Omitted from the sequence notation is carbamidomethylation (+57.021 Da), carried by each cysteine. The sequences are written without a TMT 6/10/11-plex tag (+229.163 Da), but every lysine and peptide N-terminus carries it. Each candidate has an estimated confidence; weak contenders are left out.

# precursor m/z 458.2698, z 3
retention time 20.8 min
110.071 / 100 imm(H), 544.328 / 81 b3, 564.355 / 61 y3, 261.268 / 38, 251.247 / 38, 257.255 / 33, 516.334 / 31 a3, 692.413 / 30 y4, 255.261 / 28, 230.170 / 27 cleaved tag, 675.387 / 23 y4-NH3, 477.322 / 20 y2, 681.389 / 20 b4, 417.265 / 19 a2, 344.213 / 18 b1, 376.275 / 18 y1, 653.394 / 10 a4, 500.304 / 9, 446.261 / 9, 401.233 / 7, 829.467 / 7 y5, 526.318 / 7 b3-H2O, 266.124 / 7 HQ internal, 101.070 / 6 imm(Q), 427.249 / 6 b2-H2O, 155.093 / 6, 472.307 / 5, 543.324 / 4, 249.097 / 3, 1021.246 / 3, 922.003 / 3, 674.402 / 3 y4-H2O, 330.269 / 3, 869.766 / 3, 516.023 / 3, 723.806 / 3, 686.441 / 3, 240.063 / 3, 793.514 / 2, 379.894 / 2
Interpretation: NTVHQSTK
Match confidence: 0.99
Mods: only the fixed ones
Error: -0.0 ppm
Backbone bonds with an ion: 6 of 7
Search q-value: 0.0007
From protein: A-kinase anchor protein 2 C-terminal domain-containing protein (MGAL_10B064131, A0A8B6H5M6)
Location: 1040-1047
Observed mass: 1371.788 Da

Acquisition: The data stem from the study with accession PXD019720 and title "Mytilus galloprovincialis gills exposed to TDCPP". This sample is of Mytilus galloprovincialis origin. Conditions of this sample: run type: fraction series; material: gills; mixed conditions: control, solvent control (acetone) and TDCPP 10 µg/L at 7 and 28 days; extract: high pH reversed-phase peptide fraction; fraction: fraction 7. The digestion used trypsin. Instrument of acquisition: LTQ Orbitrap Elite.